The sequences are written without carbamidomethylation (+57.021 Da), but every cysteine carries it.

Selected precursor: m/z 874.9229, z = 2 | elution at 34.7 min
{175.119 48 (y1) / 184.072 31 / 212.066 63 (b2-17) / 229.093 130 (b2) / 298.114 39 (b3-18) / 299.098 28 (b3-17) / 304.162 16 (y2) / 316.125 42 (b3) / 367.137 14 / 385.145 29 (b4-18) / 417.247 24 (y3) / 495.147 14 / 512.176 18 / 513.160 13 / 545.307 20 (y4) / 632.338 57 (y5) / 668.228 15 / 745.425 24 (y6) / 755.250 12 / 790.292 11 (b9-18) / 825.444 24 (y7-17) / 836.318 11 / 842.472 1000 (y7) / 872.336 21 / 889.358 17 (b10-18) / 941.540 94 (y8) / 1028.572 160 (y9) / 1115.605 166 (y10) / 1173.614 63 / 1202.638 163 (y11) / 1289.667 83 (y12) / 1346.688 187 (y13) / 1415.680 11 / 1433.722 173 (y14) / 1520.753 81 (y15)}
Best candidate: NNSSGSSSSVPLSQIER
Estimated confidence: 0.99
Modifications: none; Formula: C69H117N23O30; Share of listed intensity explained: 92%; Cleavages seen: 15 of 16; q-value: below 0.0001; Species: Sordaria macrospora; Residues whose order the peaks leave open: none

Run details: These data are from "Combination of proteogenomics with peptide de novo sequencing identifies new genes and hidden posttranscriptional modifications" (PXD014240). Sample organism: Sordaria macrospora. The protease used was trypsin.